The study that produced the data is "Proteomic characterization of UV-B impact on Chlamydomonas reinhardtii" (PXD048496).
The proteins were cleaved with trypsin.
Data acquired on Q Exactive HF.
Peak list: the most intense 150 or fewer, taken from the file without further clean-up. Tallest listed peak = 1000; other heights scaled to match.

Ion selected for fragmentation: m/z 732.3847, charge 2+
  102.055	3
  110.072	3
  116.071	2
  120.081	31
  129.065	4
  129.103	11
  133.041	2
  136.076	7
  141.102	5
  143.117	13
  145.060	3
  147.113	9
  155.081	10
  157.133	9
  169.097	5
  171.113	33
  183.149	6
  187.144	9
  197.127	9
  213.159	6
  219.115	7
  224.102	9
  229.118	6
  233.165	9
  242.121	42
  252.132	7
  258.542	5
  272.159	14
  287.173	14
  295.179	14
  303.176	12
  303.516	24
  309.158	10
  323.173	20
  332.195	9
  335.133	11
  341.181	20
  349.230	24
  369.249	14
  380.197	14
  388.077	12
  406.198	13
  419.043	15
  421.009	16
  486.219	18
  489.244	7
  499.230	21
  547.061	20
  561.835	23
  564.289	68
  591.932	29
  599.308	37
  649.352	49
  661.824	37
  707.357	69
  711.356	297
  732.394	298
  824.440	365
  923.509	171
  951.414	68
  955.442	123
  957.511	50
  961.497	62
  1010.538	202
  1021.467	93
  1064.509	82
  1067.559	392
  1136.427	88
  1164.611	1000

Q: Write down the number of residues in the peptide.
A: 13 residues.

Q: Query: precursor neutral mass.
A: The value is 1462.755 Da, the product of (m/z − 1.00728) and 2.

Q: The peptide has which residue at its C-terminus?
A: It is arginine (R).

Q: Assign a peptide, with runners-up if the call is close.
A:
#1 VAEPGSVLFNFQR (high, 99%)

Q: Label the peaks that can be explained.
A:
mz,ion
102.055,imm(E)
120.081,imm(F)
143.117,a2
145.060,internal GS
155.081,internal PG
171.113,b2
213.159,internal VL
272.159,a3
303.176,y2
341.181,internal PGSV
564.289,y4
711.356,y5
824.440,y6
923.509,y7
1010.538,y8
1067.559,y9
1164.611,y10